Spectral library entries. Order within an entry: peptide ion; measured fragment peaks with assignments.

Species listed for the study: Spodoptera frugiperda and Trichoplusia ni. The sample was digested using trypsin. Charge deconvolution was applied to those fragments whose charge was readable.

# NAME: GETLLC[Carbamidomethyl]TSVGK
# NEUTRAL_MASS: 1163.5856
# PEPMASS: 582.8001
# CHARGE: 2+
m/z: 110.072; Int: 188
m/z: 120.081; Int: 188
m/z: 124.039; Int: 101
m/z: 129.102; Int: 427 [y1-H2O]
m/z: 130.086; Int: 182 [y1-NH3]
m/z: 133.043; Int: 132 [imm. C(cam)]
m/z: 136.076; Int: 223
m/z: 141.066; Int: 449
m/z: 147.113; Int: 262 [y1]
m/z: 159.076; Int: 629 [a2]
m/z: 169.133; Int: 185
m/z: 175.119; Int: 187
m/z: 186.124; Int: 142 [y2-H2O]
m/z: 187.071; Int: 900 [b2]
m/z: 187.107; Int: 116 [y2-NH3]
m/z: 187.144; Int: 745 [TL-CO internal]
m/z: 197.128; Int: 124 [TL-H2O internal]
m/z: 199.181; Int: 115
m/z: 204.134; Int: 637 [y2]
m/z: 213.087; Int: 90
m/z: 215.139; Int: 311 [TL internal]
m/z: 233.132; Int: 100
m/z: 262.086; Int: 143 [C[Carbamidomethyl]T internal]
m/z: 270.108; Int: 703 [b3-H2O]
m/z: 274.123; Int: 197 [LC[Carbamidomethyl] internal]
m/z: 288.119; Int: 635 [b3]
m/z: 303.202; Int: 269 [y3]
m/z: 331.107; Int: 224 [C[Carbamidomethyl]TS-H2O internal]
m/z: 338.167; Int: 99
m/z: 349.118; Int: 94 [C[Carbamidomethyl]TS internal]
m/z: 355.197; Int: 277
m/z: 383.191; Int: 186 [b4-H2O]
m/z: 390.235; Int: 364 [y4]
m/z: 430.176; Int: 176
m/z: 444.190; Int: 133
m/z: 491.283; Int: 379 [y5]
m/z: 651.313; Int: 875 [y6]
m/z: 764.396; Int: 1000 [y7]
m/z: 877.481; Int: 214 [y8]
m/z: 978.527; Int: 168 [y9]
Confidence: 0.99

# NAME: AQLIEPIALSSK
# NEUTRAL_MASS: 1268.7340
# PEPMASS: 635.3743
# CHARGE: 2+
m/z: 110.072; Int: 178
m/z: 120.081; Int: 375
m/z: 129.102; Int: 311 [y1-H2O]
m/z: 130.086; Int: 120 [y1-NH3]
m/z: 136.076; Int: 223
m/z: 143.118; Int: 111
m/z: 147.113; Int: 296 [y1]
m/z: 166.050; Int: 93
m/z: 171.113; Int: 143
m/z: 175.119; Int: 173
m/z: 183.077; Int: 358 [b2-NH3]
m/z: 183.149; Int: 128 [PI-CO internal]
m/z: 185.165; Int: 165
m/z: 199.181; Int: 155
m/z: 200.103; Int: 1000 [b2]
m/z: 211.144; Int: 103 [PI internal]
m/z: 213.160; Int: 323
m/z: 246.181; Int: 101
m/z: 249.160; Int: 90
m/z: 276.134; Int: 399
m/z: 282.182; Int: 199 [PIA internal]
m/z: 294.181; Int: 312
m/z: 313.187; Int: 275 [b3]
m/z: 321.176; Int: 195 [y3]
m/z: 331.198; Int: 101
m/z: 342.203; Int: 125
m/z: 376.224; Int: 98
m/z: 389.219; Int: 175
m/z: 393.213; Int: 91
m/z: 405.214; Int: 111
m/z: 434.262; Int: 122 [y4]
m/z: 505.298; Int: 197 [y5]
m/z: 715.436; Int: 421 [y7]
m/z: 826.468; Int: 100 [y8-H2O]
m/z: 839.511; Int: 165
m/z: 844.478; Int: 176 [y8]
m/z: 888.515; Int: 104
m/z: 957.562; Int: 157 [y9]
m/z: 1070.647; Int: 128 [y10]
m/z: 1268.751; Int: 251
Confidence: 0.99

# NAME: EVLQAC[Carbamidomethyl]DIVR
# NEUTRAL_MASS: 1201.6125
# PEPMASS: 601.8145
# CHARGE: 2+
m/z: 110.072; Int: 388
m/z: 120.081; Int: 332
m/z: 129.103; Int: 442
m/z: 130.087; Int: 192
m/z: 131.118; Int: 141
m/z: 136.076; Int: 435
m/z: 147.113; Int: 409
m/z: 173.129; Int: 941
m/z: 175.119; Int: 635 [y1]
m/z: 183.113; Int: 284
m/z: 199.181; Int: 1000
m/z: 201.124; Int: 997 [a2]
m/z: 211.108; Int: 115 [b2-H2O]
m/z: 215.139; Int: 179
m/z: 227.176; Int: 332
m/z: 229.118; Int: 463 [b2]
m/z: 235.144; Int: 136
m/z: 242.150; Int: 205
m/z: 243.133; Int: 184
m/z: 244.165; Int: 146
m/z: 251.151; Int: 172
m/z: 260.197; Int: 149
m/z: 272.172; Int: 151
m/z: 324.190; Int: 130 [b3-H2O]
m/z: 330.129; Int: 116
m/z: 387.270; Int: 249 [y3]
m/z: 418.267; Int: 334
m/z: 497.285; Int: 132
m/z: 502.299; Int: 123 [y4]
m/z: 533.293; Int: 416
m/z: 646.374; Int: 133
m/z: 662.329; Int: 309 [y5]
m/z: 733.366; Int: 905 [y6]
m/z: 843.415; Int: 247 [y7-H2O]
m/z: 844.398; Int: 354 [y7-NH3]
m/z: 846.454; Int: 119
m/z: 861.425; Int: 410 [y7]
m/z: 974.511; Int: 257 [y8]
m/z: 975.504; Int: 394
m/z: 1004.527; Int: 121
Confidence: 0.99